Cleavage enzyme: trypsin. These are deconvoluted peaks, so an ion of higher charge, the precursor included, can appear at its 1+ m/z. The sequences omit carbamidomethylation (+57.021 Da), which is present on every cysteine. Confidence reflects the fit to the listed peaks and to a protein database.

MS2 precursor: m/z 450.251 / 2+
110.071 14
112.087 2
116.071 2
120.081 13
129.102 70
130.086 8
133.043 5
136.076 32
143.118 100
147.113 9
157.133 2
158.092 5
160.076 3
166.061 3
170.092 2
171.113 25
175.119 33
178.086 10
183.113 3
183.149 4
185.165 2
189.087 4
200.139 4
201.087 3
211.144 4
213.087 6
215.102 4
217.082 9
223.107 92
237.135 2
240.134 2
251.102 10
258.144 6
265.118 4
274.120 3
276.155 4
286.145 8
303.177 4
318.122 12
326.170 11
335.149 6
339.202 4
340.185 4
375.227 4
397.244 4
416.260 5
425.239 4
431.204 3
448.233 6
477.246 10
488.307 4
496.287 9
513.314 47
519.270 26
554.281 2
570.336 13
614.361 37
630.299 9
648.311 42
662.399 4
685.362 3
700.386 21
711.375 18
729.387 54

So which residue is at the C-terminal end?
It is arginine (R).

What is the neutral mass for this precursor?
898.487 Da, obtained as 2 × (m/z − 1.00728).

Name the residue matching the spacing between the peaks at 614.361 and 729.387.
The interval measures 115.026 and matches aspartate (D), residue mass 115.027.

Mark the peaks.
{"y1 +R": 175.119, "y2 +Q": 303.177, "y3 +L": 416.260, "y4 +P": 513.314, "y5 +T": 614.361, "y6 +D": 729.387, "b2 +AV": 171.113, "y1-NH3": 158.092, "y4-NH3": 496.287, "y6-H2O": 711.375, "a2": 143.118, "a3": 258.144, "int. PLQ": 339.202, "imm(R-NH3)": 112.087}

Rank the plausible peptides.
AVDTPLQR
Match confidence: confident